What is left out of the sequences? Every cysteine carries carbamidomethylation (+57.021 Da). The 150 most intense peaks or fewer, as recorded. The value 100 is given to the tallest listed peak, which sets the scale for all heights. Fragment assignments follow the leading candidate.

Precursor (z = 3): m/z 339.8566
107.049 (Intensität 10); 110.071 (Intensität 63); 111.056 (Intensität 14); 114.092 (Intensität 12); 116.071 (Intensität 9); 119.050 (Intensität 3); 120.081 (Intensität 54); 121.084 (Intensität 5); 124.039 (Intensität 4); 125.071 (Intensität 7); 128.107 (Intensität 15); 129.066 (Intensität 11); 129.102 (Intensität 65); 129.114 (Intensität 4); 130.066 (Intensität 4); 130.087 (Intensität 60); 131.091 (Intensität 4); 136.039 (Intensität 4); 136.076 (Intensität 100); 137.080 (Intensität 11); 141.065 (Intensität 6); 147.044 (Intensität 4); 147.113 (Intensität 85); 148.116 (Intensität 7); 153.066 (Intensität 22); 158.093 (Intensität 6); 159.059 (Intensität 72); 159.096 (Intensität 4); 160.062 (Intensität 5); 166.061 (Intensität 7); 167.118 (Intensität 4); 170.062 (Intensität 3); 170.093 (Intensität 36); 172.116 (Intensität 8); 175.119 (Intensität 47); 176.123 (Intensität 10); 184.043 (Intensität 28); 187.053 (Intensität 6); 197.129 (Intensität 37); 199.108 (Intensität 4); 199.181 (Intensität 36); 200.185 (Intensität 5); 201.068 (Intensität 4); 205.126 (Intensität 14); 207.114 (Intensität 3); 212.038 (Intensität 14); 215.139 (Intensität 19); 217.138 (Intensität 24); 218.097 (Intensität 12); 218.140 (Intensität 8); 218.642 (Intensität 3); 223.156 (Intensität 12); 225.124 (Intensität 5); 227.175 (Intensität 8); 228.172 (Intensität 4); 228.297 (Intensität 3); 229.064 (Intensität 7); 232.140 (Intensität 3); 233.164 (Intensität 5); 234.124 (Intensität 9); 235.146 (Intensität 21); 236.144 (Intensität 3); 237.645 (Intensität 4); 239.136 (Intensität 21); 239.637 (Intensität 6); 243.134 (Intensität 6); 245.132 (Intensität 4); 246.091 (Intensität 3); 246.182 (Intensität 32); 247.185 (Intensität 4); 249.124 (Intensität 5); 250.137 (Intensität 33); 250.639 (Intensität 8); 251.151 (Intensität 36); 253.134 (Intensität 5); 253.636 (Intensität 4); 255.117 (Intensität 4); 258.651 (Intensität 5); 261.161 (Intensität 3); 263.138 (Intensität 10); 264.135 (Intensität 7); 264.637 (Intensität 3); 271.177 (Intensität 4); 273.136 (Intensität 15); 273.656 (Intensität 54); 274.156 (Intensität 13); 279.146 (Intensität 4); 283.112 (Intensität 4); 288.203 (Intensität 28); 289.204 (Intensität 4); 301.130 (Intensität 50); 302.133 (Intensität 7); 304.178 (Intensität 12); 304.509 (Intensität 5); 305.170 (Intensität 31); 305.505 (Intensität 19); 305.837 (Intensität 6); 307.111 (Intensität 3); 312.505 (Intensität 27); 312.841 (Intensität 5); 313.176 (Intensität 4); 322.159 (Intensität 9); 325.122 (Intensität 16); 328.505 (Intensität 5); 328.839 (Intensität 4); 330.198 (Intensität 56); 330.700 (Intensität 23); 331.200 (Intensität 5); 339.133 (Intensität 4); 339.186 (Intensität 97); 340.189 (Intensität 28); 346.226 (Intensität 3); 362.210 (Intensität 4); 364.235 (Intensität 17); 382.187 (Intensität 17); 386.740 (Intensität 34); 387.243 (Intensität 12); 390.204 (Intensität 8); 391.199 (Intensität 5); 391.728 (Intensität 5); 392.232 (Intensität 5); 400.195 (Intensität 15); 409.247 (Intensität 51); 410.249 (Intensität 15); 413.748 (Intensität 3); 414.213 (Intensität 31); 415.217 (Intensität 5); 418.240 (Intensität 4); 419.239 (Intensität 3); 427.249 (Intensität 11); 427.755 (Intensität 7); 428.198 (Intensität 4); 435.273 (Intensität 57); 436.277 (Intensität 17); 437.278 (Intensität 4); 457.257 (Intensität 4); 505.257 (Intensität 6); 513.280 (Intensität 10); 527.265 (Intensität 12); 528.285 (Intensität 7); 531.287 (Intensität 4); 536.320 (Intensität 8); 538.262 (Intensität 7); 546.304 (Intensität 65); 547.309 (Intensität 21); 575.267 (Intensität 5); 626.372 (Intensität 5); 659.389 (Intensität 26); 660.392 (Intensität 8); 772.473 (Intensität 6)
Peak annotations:
110.07 Imm-H
129.10 y1-H2O
130.09 y1-NH3
131.09 y1-NH3 M+1
136.08 Imm-Y
137.08 Imm-Y M+1
147.11 y1
148.12 y1 M+1
205.13 y3(2+)
218.10 a2
228.17 y2-H2O
229.06 b2-NH3
246.09 b2
246.18 y2
247.19 y2 M+1
273.66 y4(2+)
274.16 y4(2+) M+1
330.20 y5(2+)
330.70 y5(2+) M+1
331.20 y5(2+) M+2
364.24 int LLH
386.74 y6(2+)
387.24 y6(2+) M+1
409.25 y3
410.25 y3 M+1
414.21 int LHY
415.22 int LHY M+1
513.28 int LHYV
546.30 y4
547.31 y4 M+1
659.39 y5
660.39 y5 M+1
772.47 y6
ID: NMLLHYVK
Match probability: 99%
Molecular formula: C47H76N12O11S
Share of listed intensity explained: 39%
Protein's organism: Bombyx mori
Measured neutral mass: 1016.548 Da
Residues the ladder does not order: N1-M2

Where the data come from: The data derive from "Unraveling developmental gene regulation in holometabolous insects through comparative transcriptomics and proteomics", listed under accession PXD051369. The sample was obtained from Bombyx mori. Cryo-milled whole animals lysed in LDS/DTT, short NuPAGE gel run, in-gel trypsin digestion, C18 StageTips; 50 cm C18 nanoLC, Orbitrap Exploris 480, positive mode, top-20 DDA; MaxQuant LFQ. Recorded for this sample: material: whole animal; time: egg, freshly laid (white); stage: egg. The peptides come from proteins digested with trypsin. Spectra were acquired by HCD fragmentation; the instrument was Orbitrap Exploris 480.